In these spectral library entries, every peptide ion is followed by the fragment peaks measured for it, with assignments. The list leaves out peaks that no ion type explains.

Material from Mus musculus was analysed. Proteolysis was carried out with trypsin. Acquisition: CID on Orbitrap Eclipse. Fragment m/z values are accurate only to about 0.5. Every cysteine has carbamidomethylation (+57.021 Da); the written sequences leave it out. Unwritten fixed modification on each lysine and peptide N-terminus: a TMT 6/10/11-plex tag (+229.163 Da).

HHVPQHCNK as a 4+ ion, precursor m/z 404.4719
252.79	19	b2^2+
302.24	33	b3^2+
367.09	11	b1
376.16	6	y1
416.97	9	y8^3+
490.29	4	y2
504.23	19	b2
505.27	5	b2 isotope
506.85	100	y6^2+
556.40	9	y7^2+
603.45	5	b3
Confidence: 99%

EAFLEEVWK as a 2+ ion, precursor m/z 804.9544
331.23	13	a1
359.31	32	b1
376.26	42	y1
402.18	9	a2
430.28	34	b2
549.31	17	a3
562.36	100	y2
577.40	69	b3
661.38	57	y3
662.40	11	y3 isotope
690.31	66	b4
790.55	67	y4
795.96	40	precursor-H2O^2+
819.34	55	b5
919.45	68	y5
920.49	10	y5 isotope
948.43	97	b6
1032.54	61	y6
1033.53	4	y6 isotope
1047.43	95	b7
1179.64	49	y7
1205.67	6	a8
1233.45	28	b8
1250.66	61	y8
1251.73	5	y8 isotope
Confidence: 99%